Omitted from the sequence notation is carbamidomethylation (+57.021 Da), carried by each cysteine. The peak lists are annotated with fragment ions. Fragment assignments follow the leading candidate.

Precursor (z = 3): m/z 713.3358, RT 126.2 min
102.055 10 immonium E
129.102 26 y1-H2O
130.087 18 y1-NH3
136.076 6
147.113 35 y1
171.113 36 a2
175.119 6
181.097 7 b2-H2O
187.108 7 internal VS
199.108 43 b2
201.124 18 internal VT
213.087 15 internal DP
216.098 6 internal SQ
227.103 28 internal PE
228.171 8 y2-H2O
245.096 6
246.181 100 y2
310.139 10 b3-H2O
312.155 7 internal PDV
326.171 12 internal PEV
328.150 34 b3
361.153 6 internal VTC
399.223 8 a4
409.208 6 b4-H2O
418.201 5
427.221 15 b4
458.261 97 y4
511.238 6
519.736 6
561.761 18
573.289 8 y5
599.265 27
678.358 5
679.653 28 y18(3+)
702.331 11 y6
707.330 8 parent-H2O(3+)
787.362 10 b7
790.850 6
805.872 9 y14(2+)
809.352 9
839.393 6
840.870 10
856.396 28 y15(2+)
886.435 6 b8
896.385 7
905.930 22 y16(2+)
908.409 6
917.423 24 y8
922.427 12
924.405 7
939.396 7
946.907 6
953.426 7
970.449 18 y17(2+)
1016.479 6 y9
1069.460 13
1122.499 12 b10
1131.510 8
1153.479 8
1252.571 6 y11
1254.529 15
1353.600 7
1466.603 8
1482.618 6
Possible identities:
- TPEVTCVVVDVSQEDPDVK, carrying a sodium ion in place of a proton (+21.982 Da) at an undetermined site	90%
Measured neutral mass: 2136.986 Da

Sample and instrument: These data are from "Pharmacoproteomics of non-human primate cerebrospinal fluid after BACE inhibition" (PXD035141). Organism: Macaca mulatta. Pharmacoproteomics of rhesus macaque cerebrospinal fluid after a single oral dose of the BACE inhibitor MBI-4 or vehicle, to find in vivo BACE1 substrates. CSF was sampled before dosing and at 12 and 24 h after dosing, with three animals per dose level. Experimental condition: material: cerebrospinal fluid. For digestion, trypsin was used. MS2 spectra: HCD, acquired on Q Exactive.